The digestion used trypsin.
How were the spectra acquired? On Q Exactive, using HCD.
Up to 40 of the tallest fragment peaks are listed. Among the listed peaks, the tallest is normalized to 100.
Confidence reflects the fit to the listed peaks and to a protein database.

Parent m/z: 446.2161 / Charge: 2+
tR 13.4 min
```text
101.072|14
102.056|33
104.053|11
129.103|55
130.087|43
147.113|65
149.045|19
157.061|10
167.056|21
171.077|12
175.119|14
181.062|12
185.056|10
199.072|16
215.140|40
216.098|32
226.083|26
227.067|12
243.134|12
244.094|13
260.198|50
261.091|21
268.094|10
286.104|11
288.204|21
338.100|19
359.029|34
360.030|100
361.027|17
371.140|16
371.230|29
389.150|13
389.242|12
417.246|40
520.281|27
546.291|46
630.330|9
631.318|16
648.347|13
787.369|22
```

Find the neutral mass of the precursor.
890.418 Da, the result of (m/z minus 1.00728) times 2.

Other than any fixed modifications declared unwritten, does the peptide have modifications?
Nope.

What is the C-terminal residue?
The residue is lysine (K).

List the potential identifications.
NEQMEIK [99%]

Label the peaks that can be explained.
- 101.072: imm(Q)
- 102.056: imm(E)
- 104.053: imm(M)
- 129.103: y1-18
- 130.087: y1-17
- 147.113: y1
- 216.098: a2
- 226.083: b2-18
- 227.067: b2-17
- 244.094: b2
- 260.198: y2
- 371.140: internal-EQM-18
- 371.230: y3-18
- 389.150: internal-EQM
- 389.242: y3
- 520.281: y4
- 630.330: y5-18
- 631.318: y5-17
- 648.347: y5

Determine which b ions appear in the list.
b2.

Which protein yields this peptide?
LOW QUALITY PROTEIN: complement C3 (LOC106586139, A0A1S3PMF1), residues 831 to 837.